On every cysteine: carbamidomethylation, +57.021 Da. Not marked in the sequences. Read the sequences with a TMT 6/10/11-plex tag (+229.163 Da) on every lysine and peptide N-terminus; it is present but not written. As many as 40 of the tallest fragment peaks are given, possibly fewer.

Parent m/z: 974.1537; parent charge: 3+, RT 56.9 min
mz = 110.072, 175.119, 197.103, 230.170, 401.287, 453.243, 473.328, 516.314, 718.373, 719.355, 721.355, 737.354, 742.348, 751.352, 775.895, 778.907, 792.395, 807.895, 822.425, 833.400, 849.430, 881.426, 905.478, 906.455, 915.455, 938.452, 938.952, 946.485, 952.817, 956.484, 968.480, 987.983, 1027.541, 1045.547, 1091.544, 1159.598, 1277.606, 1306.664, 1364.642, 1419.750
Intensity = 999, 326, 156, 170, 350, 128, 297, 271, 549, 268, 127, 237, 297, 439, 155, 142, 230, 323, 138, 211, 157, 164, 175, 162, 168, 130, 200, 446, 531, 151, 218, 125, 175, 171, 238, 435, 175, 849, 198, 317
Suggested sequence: AMM[+15.9949]AAALADGESHLFNVLDSDDLIR - 60%; else AM[+15.9949]MAAALADGESHLFNVLDSDDLIR - 40%
Localization is not certain.
From protein: 3-phosphoshikimate 1-carboxyvinyltransferase (aroA, A0ABX6NGV2)
Neutral mass: 2919.439 Da
Identified fragments, assuming the first:
* 110.072 = Imm-H
* 175.119 = y1
* 230.170 = whole tag
* 401.287 = y3
* 516.314 = y4
* 718.373 = y6
* 721.355 = b5
* 742.348 = b13-H2O++
* 751.352 = b13++
* 778.907 = y13++
* 792.395 = b6
* 807.895 = b14++
* 822.425 = y14++
* 833.400 = y7
* 881.426 = b15++
* 905.478 = b7
* 906.455 = y16-H2O++
* 915.455 = y16++
* 938.452 = b16++
* 938.952 = b16++ 13C
* 946.485 = y8
* 952.817 = parent-CH4SO+++
* 968.480 = parent-NH3+++
* 987.983 = b17++
* 1027.541 = y9-H2O
* 1045.547 = y9
* 1091.544 = b9
* 1159.598 = y10
* 1277.606 = b11
* 1306.664 = y11
* 1364.642 = b12
* 1419.750 = y12

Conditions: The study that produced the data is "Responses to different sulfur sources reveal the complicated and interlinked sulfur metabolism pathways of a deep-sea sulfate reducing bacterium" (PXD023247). Sample species: Oceanidesulfovibrio marinus. Sample conditions: run type: fraction series; strain: CS1; material: cells. Peptides were produced with trypsin as the protease. The mass spectrometer used was Q Exactive Plus, with HCD as the fragmentation method.